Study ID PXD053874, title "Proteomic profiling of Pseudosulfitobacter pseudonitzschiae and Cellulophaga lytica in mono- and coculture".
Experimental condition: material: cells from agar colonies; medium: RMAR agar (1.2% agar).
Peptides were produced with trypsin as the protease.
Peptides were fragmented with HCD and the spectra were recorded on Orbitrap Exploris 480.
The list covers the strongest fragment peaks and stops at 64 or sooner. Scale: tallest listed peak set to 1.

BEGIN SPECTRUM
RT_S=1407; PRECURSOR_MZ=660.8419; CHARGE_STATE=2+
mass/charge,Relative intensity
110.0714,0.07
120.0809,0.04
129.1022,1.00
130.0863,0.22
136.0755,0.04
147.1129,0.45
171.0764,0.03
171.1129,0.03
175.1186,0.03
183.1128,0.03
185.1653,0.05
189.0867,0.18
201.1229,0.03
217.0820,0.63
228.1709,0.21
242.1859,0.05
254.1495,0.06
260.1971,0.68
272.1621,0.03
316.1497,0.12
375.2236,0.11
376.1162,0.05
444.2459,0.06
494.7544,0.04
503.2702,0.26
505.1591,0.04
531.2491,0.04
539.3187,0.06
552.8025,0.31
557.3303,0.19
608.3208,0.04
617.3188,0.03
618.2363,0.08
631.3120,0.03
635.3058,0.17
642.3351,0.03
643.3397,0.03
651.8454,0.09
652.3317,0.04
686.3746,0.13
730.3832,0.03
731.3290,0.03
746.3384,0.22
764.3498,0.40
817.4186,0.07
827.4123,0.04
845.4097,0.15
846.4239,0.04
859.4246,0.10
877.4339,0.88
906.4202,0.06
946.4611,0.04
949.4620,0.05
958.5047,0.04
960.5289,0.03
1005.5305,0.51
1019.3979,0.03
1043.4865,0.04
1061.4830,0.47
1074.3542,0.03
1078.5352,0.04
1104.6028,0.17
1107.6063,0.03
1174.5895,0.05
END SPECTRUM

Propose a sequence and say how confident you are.
SEVKLEMEDIK
Conf.: very strong

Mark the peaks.
129.1022: y1-H2O | 877.4339: y7 | 260.1971: y2 | 217.0820: b2 | 1005.5305: y8 | 1061.4830: b9 | 147.1129: y1 | 764.3498: y6 | 552.8025: y9^2 | 503.2702: y8^2 | 746.3384: y6-H2O | 130.0863: y1-NH3 | 228.1709: internal VK | 557.3303: b5 | 189.0867: a2 | 1104.6028: y9 | 635.3058: y5 | 686.3746: b6 | 316.1497: b3 | 375.2236: y3 | 859.4246: y7-H2O | 817.4186: b7 | 444.2459: b4 | 539.3187: b5-H2O | 242.1859: y2-H2O | 376.1162: internal MED | 608.3208: y10-H2O^2 | 946.4611: b8 | 505.1591: internal EMED | 652.3317: precursor-NH3^2 | 531.2491: b9^2 | 494.7544: y8-NH3^2 | 617.3188: y10^2

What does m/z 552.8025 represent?
Ion y9^2 is the peak at m/z 552.8025: the last 9 residues (VKLEMEDIK), charge 2+.

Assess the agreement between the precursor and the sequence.
The m/z calculates to 660.8394, so the error is +3.8 ppm.